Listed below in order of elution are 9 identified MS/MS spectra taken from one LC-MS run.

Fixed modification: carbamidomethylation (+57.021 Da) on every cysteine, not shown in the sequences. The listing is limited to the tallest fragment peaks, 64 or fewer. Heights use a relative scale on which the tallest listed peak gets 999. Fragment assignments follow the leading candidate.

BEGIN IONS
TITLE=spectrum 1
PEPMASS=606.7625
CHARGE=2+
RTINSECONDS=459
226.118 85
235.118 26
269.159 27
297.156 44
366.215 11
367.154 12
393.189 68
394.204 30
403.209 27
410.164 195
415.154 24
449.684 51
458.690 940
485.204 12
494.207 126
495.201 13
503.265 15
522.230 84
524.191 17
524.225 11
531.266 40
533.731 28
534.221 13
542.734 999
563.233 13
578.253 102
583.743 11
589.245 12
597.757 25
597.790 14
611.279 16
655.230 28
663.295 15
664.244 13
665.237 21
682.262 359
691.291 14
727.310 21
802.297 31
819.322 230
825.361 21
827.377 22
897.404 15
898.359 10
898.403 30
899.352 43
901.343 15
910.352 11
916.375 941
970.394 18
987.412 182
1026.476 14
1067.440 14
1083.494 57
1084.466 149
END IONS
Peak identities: y3 +MSR at 393.19 | y4 +E at 522.23 | y5 +C at 682.26 | y6 +H at 819.32 | y6++ at 410.16 | y7 +P at 916.38 | y7++ at 458.69 | y8 +A at 987.41 | y8++ at 494.21 | y9 +P at 1084.47 | y9++ at 542.73 | y10++ +A at 578.25 | b3 +GAP at 226.12 | b4 +A at 297.16 | b5 +P at 394.20 | b6 +H at 531.27 | b7 +C at 691.29 | y5-H2O at 664.24 | y5-NH3 at 665.24 | y6-NH3 at 802.30 | y7-H2O at 898.36 | y7-NH3 at 899.35 | y7-H2O++ at 449.68 | y8-NH3 at 970.39 | y8-H2O++ at 485.20 | y9-NH3 at 1067.44 | y9-H2O++ at 533.73 | y9-NH3++ at 534.22 | a4 at 269.16 | a5 at 366.22 | parent-H2O++ at 597.76 | internal-PH at 235.12 | internal-PAPH at 403.21 | internal-PHCE at 524.19 | internal-PHCEM at 655.23
Proposed peptide: GAPAPHCEMSR
How sure: high
PTMs: only the fixed ones
Calculated mass: 1211.5176 Da

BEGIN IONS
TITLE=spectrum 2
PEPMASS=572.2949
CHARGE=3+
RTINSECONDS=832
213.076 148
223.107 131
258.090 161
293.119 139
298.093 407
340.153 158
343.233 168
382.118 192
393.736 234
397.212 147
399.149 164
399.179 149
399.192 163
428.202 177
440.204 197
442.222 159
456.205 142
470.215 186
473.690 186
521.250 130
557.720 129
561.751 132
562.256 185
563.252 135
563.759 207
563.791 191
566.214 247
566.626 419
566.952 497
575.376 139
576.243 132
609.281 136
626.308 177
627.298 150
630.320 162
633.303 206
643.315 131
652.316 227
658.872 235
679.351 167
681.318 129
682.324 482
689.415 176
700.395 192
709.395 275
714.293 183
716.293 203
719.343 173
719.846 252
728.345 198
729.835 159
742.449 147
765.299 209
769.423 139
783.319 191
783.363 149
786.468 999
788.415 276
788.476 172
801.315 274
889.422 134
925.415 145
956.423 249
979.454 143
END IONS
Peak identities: y5 at 575.38 | y6 +N at 689.42 | y7 +P at 786.47 | y7++ at 393.74 | y12++ at 658.87 | y13++ +T at 709.40 | b2 +CH at 298.09 | b7 at 801.32 | b13++ at 728.35 | y3-H2O at 343.23 | y13-H2O++ at 700.40 | b8-H2O++ at 456.21 | b10-H2O++ at 561.75 | b13-H2O++ at 719.34 | b13-H2O++ isotope at 719.85
Proposed peptide: CHTVESSKPNTLTLK
How sure: high
PTMs: only the fixed ones
Calculated mass: 1713.8720 Da

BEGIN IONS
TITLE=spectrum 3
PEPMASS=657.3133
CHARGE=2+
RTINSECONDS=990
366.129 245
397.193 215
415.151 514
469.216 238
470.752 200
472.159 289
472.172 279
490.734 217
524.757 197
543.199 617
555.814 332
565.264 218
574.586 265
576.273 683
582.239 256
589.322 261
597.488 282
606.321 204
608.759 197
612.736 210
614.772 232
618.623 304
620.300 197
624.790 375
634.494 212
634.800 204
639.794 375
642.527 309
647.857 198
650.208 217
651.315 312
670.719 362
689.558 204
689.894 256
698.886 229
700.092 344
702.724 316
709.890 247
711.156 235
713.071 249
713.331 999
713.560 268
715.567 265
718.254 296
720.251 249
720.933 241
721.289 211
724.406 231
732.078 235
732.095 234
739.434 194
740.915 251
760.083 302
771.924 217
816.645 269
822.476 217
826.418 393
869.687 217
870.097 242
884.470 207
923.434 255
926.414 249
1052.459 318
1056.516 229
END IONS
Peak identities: y5 at 576.27 | y6 +H at 713.33 | y7 +I at 826.42 | b8 at 923.43
Proposed peptide: MQDLIHGQESR
How sure: fairly high
PTMs: none
Calculated mass: 1312.6194 Da

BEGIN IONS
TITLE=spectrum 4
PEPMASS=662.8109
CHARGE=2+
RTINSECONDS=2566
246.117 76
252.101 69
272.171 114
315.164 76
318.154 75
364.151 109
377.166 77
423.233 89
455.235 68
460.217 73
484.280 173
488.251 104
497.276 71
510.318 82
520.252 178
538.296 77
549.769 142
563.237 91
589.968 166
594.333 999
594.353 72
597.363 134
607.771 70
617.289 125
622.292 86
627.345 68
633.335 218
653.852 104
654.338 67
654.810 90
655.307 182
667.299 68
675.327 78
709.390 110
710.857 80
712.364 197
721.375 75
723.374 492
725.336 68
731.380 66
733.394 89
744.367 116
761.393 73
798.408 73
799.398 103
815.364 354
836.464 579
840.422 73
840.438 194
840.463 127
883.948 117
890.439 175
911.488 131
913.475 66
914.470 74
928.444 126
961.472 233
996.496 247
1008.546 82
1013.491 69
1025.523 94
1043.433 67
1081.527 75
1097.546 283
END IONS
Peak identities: y5 at 520.25 | y6 +L at 633.34 | y7 +Q at 761.39 | y8 +E at 890.44 | y9 +A at 961.47 | b3 +TDF at 364.15 | y7-NH3 at 744.37
Proposed peptide: TDFAEQLGAMNK
How sure: fairly high
PTMs: none
Calculated mass: 1323.6129 Da
Probably co-isolated: LLTCIEPPQPR, charge 2, m/z 662.35; its peaks: y2 at 272.17 | b4 at 488.25 | y5 at 594.33 | y6 at 723.37 | y7 at 836.46

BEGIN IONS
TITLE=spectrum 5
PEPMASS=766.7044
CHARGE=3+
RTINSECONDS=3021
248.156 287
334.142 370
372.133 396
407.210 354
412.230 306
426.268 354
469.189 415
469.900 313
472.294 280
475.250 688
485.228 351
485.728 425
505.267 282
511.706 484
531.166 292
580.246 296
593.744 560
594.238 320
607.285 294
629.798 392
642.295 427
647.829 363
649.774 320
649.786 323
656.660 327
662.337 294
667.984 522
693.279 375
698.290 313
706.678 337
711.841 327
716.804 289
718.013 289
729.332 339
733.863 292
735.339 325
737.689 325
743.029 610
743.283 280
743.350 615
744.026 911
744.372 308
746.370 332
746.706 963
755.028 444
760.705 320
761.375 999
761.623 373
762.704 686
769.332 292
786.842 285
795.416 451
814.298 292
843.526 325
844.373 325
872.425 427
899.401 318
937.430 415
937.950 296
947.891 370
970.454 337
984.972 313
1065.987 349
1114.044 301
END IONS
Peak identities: y4 at 475.25 | y8++ at 485.23 | y10++ +WQ at 642.30 | y14++ at 872.43 | y18++ at 1114.04 | y18+++ at 743.03 | b12++ at 733.86 | parent-H2O+++ at 760.71 | y8++ isotope at 485.73
Proposed peptide: APEKEEFLAWQHDLEVNDK
How sure: fairly high
PTMs: none
Calculated mass: 2297.0964 Da

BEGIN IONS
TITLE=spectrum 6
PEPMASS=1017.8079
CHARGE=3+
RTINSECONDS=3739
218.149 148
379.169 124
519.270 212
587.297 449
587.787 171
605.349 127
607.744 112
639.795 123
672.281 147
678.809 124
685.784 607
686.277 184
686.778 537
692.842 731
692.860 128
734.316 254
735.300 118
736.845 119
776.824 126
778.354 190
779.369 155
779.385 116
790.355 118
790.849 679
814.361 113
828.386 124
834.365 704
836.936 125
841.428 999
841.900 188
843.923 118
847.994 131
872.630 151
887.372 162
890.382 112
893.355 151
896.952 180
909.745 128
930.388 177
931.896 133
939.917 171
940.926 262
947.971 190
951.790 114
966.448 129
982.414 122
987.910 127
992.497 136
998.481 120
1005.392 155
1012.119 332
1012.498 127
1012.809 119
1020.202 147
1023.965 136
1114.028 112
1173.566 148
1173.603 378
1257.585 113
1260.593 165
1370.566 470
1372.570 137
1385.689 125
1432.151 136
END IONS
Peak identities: y4 at 519.27 | y6 +CV at 778.35 | y10 at 1173.60 | y10++ at 587.30 | y12++ +PN at 692.84 | y15++ +PIS at 841.43 | b4 at 379.17 | b6 +IL at 605.35 | b10++ at 607.74 | b12 +GV at 1370.57 | b12++ at 685.78 | b13++ +P at 734.32 | b14++ +I at 790.85 | b15++ +S at 834.37 | b17++ +PN at 939.92 | b19++ +PA at 1023.97 | parent-NH3+++ at 1012.12
Proposed peptide: SPGHILCCECGVPISPNPANICVACLR
How sure: fairly high
PTMs: only the fixed ones
Calculated mass: 3050.4017 Da

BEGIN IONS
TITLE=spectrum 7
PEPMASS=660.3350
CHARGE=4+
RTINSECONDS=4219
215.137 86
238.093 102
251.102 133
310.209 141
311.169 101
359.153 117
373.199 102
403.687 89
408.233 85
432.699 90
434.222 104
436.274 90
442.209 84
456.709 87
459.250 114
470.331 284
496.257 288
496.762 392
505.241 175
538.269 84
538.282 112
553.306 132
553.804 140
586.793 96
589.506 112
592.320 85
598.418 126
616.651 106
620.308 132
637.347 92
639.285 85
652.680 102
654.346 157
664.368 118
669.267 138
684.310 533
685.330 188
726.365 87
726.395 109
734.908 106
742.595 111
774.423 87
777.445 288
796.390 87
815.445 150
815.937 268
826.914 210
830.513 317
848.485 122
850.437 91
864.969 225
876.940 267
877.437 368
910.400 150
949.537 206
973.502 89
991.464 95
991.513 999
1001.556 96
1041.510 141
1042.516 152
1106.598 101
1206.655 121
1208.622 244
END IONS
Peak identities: y4 at 470.33 | y5 +K at 598.42 | y7 +TM at 830.51 | y13++ at 815.45 | y14++ +V at 864.97 | b2 +TL at 215.14 | b6 at 684.31 | b8 +PE at 910.40 | b9++ +V at 505.24 | y17-H2O++ at 1042.52 | b6-CH4SO at 620.31 | b9-H2O at 991.46
Proposed peptide: TLHQGM[+15.9949]PEVYNFDFITMKPILK
How sure: fairly high
PTMs: oxidation on M6
Calculated mass: 2637.3335 Da

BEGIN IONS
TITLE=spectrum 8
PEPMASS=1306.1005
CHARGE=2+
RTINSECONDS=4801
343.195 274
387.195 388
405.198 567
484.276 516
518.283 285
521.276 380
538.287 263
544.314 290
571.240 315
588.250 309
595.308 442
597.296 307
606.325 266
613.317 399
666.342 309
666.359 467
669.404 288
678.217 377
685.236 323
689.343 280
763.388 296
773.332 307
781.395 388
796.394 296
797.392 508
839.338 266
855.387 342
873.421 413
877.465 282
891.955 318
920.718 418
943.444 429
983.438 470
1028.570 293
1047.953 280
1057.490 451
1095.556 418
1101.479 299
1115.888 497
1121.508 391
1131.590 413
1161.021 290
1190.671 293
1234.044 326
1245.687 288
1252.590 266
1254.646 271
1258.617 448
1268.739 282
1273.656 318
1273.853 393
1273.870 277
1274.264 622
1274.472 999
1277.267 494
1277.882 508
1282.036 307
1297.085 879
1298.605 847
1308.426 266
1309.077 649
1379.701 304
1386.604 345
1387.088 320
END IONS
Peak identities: y3 +EEK at 405.20 | y4 +L at 518.28 | y6 +MF at 796.39 | y9 +LGE at 1095.56 | b4 at 484.28 | b5 +E at 613.32 | b8 +CVA at 943.44 | b9 +N at 1057.49 | b5-H2O at 595.31 | b7-NH3 at 855.39 | a3 at 343.20 | parent-H2O++ at 1297.09
Proposed peptide: QELIECVANSDEQLGEMFLEEK
How sure: fairly high
PTMs: only the fixed ones
Calculated mass: 2610.1829 Da

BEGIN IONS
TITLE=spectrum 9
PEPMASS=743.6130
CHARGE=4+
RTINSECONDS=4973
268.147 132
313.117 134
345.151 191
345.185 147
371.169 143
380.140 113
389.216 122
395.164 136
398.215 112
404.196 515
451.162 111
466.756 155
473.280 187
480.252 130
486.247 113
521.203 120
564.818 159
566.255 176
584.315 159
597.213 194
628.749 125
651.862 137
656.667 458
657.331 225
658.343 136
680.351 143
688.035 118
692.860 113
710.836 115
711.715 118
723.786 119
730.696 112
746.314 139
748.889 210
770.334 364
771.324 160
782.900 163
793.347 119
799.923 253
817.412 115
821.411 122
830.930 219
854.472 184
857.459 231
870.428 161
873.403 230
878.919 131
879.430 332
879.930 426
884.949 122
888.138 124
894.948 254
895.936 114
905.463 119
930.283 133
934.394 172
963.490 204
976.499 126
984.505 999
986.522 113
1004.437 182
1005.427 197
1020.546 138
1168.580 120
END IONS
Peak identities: y3 +PCK at 404.20 | y7 at 857.46 | y12++ at 748.89 | y14++ +CT at 879.43 | y16++ +PI at 984.51 | y16+++ at 656.67 | y17+++ +A at 680.35 | b6 at 770.33 | b8 +YA at 1004.44 | y8-H2O at 976.50 | y14-H2O++ at 870.43 | internal-FLH at 398.22 | y14++ isotope at 879.93
Proposed peptide: FFLCAMYAPICTLEFLHDPIKPCK
How sure: fairly high
PTMs: only the fixed ones
Calculated mass: 2970.4305 Da

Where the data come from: The sample analysed here came from Homo sapiens. Tissue ground under liquid nitrogen, lysed, TCA precipitated, trypsin digested; phosphopeptides enriched by IMAC; nanoElute reversed-phase gradient, timsTOF Pro in PASEF mode. Sample details: material: esophagogastric junction tissue. The protease used was trypsin.